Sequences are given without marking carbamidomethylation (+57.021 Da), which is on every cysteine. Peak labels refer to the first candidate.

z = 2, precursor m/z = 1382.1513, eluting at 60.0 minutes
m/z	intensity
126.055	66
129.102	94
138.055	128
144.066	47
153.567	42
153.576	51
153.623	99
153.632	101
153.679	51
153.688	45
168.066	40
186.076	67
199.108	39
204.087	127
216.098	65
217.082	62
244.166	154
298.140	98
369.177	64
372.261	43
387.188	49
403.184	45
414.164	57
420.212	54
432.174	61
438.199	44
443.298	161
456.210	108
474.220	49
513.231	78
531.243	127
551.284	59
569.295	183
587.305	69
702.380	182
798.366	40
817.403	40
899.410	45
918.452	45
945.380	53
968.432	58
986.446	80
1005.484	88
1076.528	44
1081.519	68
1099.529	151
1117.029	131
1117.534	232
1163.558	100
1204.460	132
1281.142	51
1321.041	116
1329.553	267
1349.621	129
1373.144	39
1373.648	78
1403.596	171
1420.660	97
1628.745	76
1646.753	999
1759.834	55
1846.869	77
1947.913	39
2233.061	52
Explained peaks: 1646.75 is y17; 1117.53 is b11; 702.38 is y7; 443.30 is y4; 244.17 is y2; 1099.53 is b11-H2O; 1117.03 is y23 2+; 1349.62 is y14; 531.24 is b5; 1163.56 is y12; 298.14 is b3-H2O; 1420.66 is y15; 129.10 is y1-H2O; 1005.48 is y10; 986.45 is b10-H2O; 513.23 is b5-H2O; 1373.65 is parent-H2O 2+ 13C; 1846.87 is y19; 1628.75 is y17-H2O; 587.31 is int PTSTSI; 216.10 is int SQ; 217.08 is int SE; 432.17 is int SESQ; 1759.83 is y18; 2233.06 is y23; 474.22 is int PTSTS; 387.19 is int PTST; 403.18 is b4; 918.45 is y9; 899.41 is b9-H2O; 1076.53 is y11; 372.26 is y3; 798.37 is b8-H2O; 817.40 is y8; 1373.14 is parent-H2O 2+; 1947.91 is y20; 199.11 is int PT
Best candidate: VSESQPTSTSIPEAGESASTDSGDAKPK - high, 99%
Chemical formula: C112H183N31O50
Monoisotopic mass: 2762.2730 Da
Error: +5.4 ppm
Explained intensity: 63%
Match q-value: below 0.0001
Protein's organism: Bombyx mori
Order not fixed by the main ion series: V1-S4, P6-S8, P12-E13, G15-E16, S22-D24, P27-K28

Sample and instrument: Taxonomy: Bombyx mori. Experimental condition: extract: HILIC glycopeptide enrichment, trypsin in-solution digest. Proteins were digested with trypsin. Instrument: Q Exactive HF; fragmentation: HCD.